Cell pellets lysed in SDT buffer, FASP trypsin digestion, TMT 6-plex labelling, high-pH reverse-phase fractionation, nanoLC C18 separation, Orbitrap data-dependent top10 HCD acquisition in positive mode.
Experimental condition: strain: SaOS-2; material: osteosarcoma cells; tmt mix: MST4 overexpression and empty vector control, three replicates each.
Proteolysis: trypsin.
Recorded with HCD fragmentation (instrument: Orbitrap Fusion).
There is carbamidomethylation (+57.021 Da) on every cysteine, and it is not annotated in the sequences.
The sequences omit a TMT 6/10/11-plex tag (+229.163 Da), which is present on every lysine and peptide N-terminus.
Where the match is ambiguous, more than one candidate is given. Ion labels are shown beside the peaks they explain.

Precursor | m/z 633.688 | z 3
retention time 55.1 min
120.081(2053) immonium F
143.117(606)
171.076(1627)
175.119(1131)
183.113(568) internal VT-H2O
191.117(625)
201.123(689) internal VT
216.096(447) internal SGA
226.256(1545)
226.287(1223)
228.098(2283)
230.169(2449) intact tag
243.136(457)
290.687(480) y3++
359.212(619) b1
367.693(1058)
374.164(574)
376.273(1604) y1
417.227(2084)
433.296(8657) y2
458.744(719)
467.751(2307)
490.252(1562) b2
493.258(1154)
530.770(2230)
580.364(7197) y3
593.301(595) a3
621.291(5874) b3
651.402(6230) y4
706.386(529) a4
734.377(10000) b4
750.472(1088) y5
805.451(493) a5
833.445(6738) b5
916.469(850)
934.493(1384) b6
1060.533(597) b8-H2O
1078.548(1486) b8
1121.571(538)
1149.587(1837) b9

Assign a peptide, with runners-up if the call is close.
EMMLVTSGAVAFGK
Probability correct: 0.99